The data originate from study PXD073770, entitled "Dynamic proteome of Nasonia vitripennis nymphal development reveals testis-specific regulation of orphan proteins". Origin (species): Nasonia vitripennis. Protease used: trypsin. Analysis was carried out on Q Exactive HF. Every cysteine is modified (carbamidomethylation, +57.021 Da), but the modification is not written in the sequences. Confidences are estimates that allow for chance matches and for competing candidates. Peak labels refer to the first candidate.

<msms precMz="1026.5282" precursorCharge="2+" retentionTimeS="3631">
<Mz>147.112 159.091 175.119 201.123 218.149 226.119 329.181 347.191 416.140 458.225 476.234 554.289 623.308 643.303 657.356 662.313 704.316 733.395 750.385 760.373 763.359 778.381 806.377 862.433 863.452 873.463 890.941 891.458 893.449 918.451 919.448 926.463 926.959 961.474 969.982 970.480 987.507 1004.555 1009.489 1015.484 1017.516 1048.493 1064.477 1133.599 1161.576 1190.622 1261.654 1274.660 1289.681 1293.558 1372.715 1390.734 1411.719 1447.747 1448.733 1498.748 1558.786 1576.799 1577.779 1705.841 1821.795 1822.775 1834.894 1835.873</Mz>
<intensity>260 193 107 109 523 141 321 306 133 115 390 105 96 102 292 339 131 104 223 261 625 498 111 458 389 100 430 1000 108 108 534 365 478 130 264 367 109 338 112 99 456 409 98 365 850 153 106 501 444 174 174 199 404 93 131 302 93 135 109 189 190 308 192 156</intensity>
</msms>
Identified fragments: 147.112 -> y1 +K; 218.149 -> y2 +A; 347.191 -> y3 +E; 476.234 -> y4 +E; 662.313 -> y5 +W; 763.359 -> y6 +T; 862.433 -> y7 +V; 919.448 -> y8 +G; 1048.493 -> y9 +E; 1161.576 -> y10 +L; 1274.660 -> y11 +I; 1411.719 -> y12 +H; 1498.748 -> y13 +S; 890.941 -> y16 2+ +GPQ; 926.463 -> y17 2+ +A; 969.982 -> y18 2+ +S; 201.123 -> b2 +IS; 329.181 -> b4 +AG; 554.289 -> b6 +PQ; 778.381 -> b8 +SH; 891.458 -> b9 +I; 1004.555 -> b10 +L; 1133.599 -> b11 +E; 1190.622 -> b12 +G; 1289.681 -> b13 +V; 1390.734 -> b14 +T; 1576.799 -> b15 +W; 1705.841 -> b16 +E; 1834.894 -> b17 +E; 458.225 -> y4-H2O; 961.474 -> y18-NH3 2+; 623.308 -> b7-H2O; 760.373 -> b8-H2O; 873.463 -> b9-H2O; 1372.715 -> b14-H2O; 1558.786 -> b15-H2O; 750.385 -> a8; 1017.516 -> prec-H2O 2+; 226.119 -> PQ internal; 159.091 -> imm(W); 926.959 -> y17 2+ isotope; 970.480 -> y18 2+ isotope
Best candidate: ISAGPQSHILEGVTWEEAK, high
Chemical formula: C91H142N24O30
Theoretical neutral mass: 2051.0324 Da
Mass error: +4.6 ppm
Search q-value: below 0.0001
Neutral mass: 2051.042 Da
Order not fixed by the main ion series: P5-Q6